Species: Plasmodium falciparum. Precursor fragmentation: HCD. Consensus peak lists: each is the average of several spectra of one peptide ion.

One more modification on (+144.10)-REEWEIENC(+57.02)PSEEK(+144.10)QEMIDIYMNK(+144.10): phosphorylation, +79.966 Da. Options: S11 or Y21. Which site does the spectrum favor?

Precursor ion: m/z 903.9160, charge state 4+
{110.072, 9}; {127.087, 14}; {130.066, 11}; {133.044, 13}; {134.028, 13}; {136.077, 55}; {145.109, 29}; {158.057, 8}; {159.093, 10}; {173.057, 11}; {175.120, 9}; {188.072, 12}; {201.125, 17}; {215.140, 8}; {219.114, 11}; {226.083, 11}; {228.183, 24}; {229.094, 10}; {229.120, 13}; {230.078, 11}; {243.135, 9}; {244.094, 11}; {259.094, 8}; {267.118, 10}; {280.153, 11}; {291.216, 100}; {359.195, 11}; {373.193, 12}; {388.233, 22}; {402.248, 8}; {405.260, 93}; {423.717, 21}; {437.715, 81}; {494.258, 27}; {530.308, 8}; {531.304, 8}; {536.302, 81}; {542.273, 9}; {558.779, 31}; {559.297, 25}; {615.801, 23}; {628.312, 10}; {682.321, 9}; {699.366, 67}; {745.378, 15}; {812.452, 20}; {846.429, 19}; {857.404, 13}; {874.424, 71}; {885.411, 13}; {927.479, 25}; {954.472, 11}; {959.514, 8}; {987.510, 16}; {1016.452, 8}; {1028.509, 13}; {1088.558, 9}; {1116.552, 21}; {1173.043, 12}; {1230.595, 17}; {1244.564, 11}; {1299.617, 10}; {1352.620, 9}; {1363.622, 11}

The modified residue is S11: (+144.10)-REEWEIENC(+57.02)PS(+79.97)EEK(+144.10)QEMIDIYMNK(+144.10). Modification at S11 explains y4+ at 699.366, y5+ at 812.452 and y6+ at 927.479; modification at Y21 does not.

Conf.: very high, 99%
Ions assigned:
y1+ 291.216
y2+ 405.260
b5++ 437.715
y3+ 536.302
b5+ 874.424
y4+ 699.366
immonium Y 136.077
b7++ 558.779
cleaved tag 145.109
b6++ 494.258
b3+ 559.297
y6+ 927.479
b8++ 615.801
y2-NH3+ 388.233
b7+ 1116.552
y5+ 812.452
a5+ 846.429
int. ID-CO 201.125
b8+ 1230.595
b6+ 987.510
b4+ 745.378
int. ID 229.120
b5-NH3+ 857.404
immonium C(cam) 133.044
b4++ 373.193
b3++ 280.153
int. EN 244.094
int. EN-H2O 226.083
immonium W 159.093
a7+ 1088.558
int. EI 243.135
b3-NH3+ 542.273
a3+ 531.304
a6+ 959.514
int. EK(+144.10)Q 530.308
int. EI-CO 215.140
int. EK(+144.10) 402.248
int. EE 259.094